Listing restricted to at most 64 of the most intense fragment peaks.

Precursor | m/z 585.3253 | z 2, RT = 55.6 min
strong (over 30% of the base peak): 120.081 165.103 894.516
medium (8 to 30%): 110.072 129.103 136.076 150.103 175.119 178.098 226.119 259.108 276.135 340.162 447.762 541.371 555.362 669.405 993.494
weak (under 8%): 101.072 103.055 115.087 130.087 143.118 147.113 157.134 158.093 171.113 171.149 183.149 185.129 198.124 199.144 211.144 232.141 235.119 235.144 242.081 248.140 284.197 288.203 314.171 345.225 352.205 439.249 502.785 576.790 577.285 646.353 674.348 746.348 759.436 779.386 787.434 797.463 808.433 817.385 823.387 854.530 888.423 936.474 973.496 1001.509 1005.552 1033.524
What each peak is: 175.119 is y1, 232.141 is y2, 345.225 is y3, 555.362 is y5, 669.405 is y6, 797.463 is y7, 894.516 is y8, 447.762 is y8++, 276.135 is b2, 158.093 is y1-NH3, 439.249 is y8-NH3++, 1005.552 is y9-NH3, 259.108 is b2-NH3, 248.140 is a2, 143.118 is internal-LG-CO, 171.113 is internal-LG, 183.149 is internal-PL-CO, 198.124 is internal-QP-CO, 211.144 is internal-PL, 226.119 is internal-QP, 284.197 is internal-LLG, 340.162 is internal-PQN, 101.072 is Q immonium, 120.081 is F immonium
Best match: FQPQNPLLGR (0.99)
Mods: none
Monoisotopic mass: 1168.6353 Da
Error: +0.6 ppm
Cleavages seen: 7 of 9
Taxon: Homo sapiens
Precursor neutral mass: 1168.636 Da

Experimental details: Source organism: Homo sapiens. The sample: material: bladder tissue; method: LC-MS/MS, Q Exactive HF. Fragmentation technique: HCD.